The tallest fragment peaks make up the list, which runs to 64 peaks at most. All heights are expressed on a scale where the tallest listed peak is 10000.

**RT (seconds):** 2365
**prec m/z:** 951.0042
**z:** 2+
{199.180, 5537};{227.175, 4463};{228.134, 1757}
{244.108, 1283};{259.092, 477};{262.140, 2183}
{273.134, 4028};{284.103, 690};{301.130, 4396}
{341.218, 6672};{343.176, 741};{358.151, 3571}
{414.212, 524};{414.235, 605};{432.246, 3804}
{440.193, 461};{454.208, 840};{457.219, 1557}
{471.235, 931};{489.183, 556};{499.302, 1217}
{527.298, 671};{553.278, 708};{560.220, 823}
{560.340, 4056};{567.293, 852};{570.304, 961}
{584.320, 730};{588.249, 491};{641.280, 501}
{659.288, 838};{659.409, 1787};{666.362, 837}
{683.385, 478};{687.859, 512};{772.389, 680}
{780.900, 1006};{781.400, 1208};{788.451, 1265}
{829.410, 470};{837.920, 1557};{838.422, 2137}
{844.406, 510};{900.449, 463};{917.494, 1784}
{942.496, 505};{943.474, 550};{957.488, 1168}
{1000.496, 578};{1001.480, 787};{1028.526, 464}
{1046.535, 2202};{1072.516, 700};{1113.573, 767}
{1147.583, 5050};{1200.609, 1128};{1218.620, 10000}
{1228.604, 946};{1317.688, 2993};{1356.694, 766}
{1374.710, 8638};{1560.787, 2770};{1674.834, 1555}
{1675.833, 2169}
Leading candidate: IINWGVATEEEVKGIDK (confident)
Chemical formula: C85H137N21O28
Monoisotopic mass: 1899.9942 Da
Backbone bonds with an ion: 13 of 16
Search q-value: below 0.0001
Protein: Pyruvate dehydrogenase E1 component subunit alpha, mitochondrial (CTHT_0069820, G0SHF3)
Position in protein: 343-359
Annotation: 1218.62: y11, 1374.71: y13, 341.22: b3, 199.18: a2, 1147.58: y10, 227.18: b2, 301.13: internal NW, 560.34: y5, 273.13: internal NW-CO, 432.25: y4, 358.15: internal NWG, 1317.69: y12, 1560.79: y14, 1046.54: y9, 262.14: y2, 1675.83: y15 13C, 838.42: y15^2 13C, 659.41: y6, 917.49: y8, 228.13: internal IN, 457.22: internal NWGV, 837.92: y15^2, 1674.83: y15, 244.11: internal WG, 788.45: y7, 499.30: a4, 781.40: y14^2 13C, 1200.61: y11-H2O, 780.90: y14^2, 471.24: internal INWG, 567.29: b5-NH3, 666.36: b6-NH3, 1356.69: y13-H2O, 343.18: internal WGV, 584.32: b5, 772.39: y14-NH3^2, 527.30: b4, 414.24: y4-H2O, 489.18: internal TEEE, 414.21: internal INW, 687.86: y13^2, 942.50: precursor-NH3^2, 683.39: b6, 259.09: internal EE, 829.41: y15-NH3^2, 1028.53: y9-H2O

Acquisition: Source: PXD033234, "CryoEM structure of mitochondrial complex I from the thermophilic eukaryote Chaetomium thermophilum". Derived from Thermochaetoides thermophila. Sample details: material: purified mitochondrial complex I. The digest was prepared with trypsin. MS2 spectra: HCD, acquired on Orbitrap Fusion Lumos.